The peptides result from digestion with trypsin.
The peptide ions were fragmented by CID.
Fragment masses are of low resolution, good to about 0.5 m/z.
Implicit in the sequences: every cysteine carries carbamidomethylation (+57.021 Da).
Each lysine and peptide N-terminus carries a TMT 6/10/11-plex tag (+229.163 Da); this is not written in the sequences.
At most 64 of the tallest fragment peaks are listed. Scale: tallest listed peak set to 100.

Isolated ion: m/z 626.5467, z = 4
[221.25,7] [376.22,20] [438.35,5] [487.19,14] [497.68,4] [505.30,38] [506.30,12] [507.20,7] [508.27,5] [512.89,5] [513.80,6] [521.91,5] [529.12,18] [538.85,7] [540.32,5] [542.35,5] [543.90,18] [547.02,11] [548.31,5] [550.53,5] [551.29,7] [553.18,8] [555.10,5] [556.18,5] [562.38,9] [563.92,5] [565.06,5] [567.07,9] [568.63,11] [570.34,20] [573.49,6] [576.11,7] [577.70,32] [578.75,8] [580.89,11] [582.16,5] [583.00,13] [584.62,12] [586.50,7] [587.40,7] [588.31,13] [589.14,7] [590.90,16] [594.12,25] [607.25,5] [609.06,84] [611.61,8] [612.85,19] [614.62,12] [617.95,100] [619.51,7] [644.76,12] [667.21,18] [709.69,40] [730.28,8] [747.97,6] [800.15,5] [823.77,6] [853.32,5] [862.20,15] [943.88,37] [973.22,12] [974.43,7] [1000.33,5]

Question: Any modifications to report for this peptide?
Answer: Yes. Modification(s): phosphorylation on S2.

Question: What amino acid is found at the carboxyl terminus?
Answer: Lysine (K).

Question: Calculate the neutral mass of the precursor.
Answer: Evaluating 4 × (m/z − 1.00728) gives 2502.158 Da.

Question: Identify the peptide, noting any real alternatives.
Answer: GS[+79.9663]FEQDLYNMNNYLEK (98%)

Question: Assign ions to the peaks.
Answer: y1 (376.22); y2-H2O or b6++ (487.19); y2 (505.30); y2 iso1 (506.30); y9++ (709.69); b4 (730.28); b10++ (747.97); b12++ (862.20); b13++ (943.88); b6 (973.22)